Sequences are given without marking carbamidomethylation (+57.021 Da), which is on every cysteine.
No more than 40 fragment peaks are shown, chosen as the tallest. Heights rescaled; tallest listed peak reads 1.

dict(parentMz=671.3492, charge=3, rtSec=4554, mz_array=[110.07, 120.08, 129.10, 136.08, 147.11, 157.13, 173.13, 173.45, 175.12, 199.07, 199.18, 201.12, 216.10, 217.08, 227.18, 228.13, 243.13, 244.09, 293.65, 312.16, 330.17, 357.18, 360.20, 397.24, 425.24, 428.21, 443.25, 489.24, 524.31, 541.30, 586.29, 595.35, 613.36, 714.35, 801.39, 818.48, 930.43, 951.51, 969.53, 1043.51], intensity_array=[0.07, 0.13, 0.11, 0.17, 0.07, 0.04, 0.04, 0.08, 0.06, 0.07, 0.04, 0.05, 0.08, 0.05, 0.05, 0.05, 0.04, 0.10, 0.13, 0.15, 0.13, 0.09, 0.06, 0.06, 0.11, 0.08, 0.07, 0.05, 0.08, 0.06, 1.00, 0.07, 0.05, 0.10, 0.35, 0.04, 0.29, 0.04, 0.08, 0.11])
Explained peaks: y1 +R 175.12, y3 +NA 360.20, y4 +E 489.24, y5 +P 586.29, y5^2 293.65, y6 +Q 714.35, y7 +S 801.39, y8 +E 930.43, y9 +L 1043.51, b2 +ES 217.08, b3 +L 330.17, b4 +L 443.25, b6 +VA 613.36, b9 +LNE 969.53, b2-18 199.07, b3-18 312.16, b4-18 425.24, b5-18 524.31, b6-18 595.35, b9-18 951.51, int SL-28 173.13, int LL-28 199.18, int SL 201.12, int SQ 216.10, int LL 227.18, int LN 228.13, int EL 243.13, int NE 244.09, int LNE 357.18, int ALNE 428.21
Candidate: ESLLVALNELESQPENAR - almost certain, 99%
Modified residues: none
Theoretical neutral mass: 2011.0222 Da
Precursor mass error: +1.8 ppm
Intensity explained: 81%
Backbone bonds with an ion: 12 of 17
Organism: Sulfurospirillum multivorans
Neutral mass: 2011.026 Da

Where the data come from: Species in the dataset: Sulfurospirillum multivorans and Sulfurospirillum cavolei NBRC 109482. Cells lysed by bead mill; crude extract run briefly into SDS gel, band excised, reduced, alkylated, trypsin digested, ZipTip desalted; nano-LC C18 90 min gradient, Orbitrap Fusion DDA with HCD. Experimental condition: material: cells; extract: crude extract, short SDS gel cleanup. The proteins underwent trypsin digestion. Instrument and fragmentation method: Orbitrap Fusion, HCD.